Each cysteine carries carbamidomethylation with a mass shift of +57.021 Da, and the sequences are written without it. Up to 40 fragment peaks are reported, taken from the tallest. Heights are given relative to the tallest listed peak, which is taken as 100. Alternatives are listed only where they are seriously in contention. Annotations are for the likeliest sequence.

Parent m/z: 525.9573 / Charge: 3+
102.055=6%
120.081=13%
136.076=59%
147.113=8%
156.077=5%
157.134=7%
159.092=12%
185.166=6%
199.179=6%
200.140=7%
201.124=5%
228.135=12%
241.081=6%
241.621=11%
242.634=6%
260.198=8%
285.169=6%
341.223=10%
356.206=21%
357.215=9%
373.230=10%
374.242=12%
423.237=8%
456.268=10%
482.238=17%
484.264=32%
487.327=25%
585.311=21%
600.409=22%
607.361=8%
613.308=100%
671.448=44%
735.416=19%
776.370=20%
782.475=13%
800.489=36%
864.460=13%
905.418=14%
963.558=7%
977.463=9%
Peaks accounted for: 147.113 y1, 260.198 y2, 374.242 y3, 487.327 y4, 600.409 y5, 671.448 y6, 800.489 y7, 963.558 y8, 285.169 b2, 356.206 b3, 484.264 b4, 242.634 b4++, 613.308 b5, 776.370 b6, 905.418 b7, 357.215 y3-NH3, 782.475 y7-H2O, 456.268 a4, 585.311 a5, 200.140 LN-CO internal, 228.135 LN internal, 102.055 imm E, 136.076 imm Y
Sequence: RQAQEYEALLNIK (0.99)
Chemical formula: C69H114N20O22
Theoretical neutral mass: 1574.8417 Da
Error: +5.3 ppm
Matched intensity: 75%
Bonds covered: 11 of 12
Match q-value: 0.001
From protein: Keratin, type I cytoskeletal 18 (KRT18, P05783)
Residues: 358-370
Taxon: Homo sapiens
Measured neutral mass: 1574.850 Da
Order taken from the database: R1-Q2

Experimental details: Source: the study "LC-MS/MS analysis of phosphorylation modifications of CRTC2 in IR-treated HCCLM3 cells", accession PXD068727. The sample was prepared from Homo sapiens. Recorded for this sample: strain: HCCLM3; material: cells; treatment: ionizing irradiation; extract: CRTC2 pull-down, tryptic digest. Enzyme: trypsin. Mass spectrometer: Orbitrap Eclipse. Fragmentation method: HCD.